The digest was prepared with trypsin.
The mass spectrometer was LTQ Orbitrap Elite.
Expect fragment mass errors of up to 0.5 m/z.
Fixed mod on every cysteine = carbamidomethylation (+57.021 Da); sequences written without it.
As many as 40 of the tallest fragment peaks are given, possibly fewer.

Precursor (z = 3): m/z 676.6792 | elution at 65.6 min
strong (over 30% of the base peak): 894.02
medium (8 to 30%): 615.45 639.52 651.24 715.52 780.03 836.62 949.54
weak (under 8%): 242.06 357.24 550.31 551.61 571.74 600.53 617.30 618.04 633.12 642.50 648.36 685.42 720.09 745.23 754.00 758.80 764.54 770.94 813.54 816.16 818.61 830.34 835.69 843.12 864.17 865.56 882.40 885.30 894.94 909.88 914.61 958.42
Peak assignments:
y15++: 894.02
y13++: 780.03
y14++: 836.62
y11++: 651.24
y12++: 715.52
y10++: 615.45
b3: 357.24
y5: 617.30
b2: 242.06
Likeliest peptide: LQDLEEALQQS(+27.99)KEELAR
Certainty: probable, 85%
Mods: formylation on S11; Elemental formula: C85H142N24O33; Precursor error: -0.7 ppm; Protein: Keratin, type II cytoskeletal 1b (KRT77, Q7Z794); Position in protein: 428-444; Protein's organism: Homo sapiens; Neutral mass: 2027.016 Da; Order not fixed by the main ion series: L1-Q2, L8-K12, E13-R17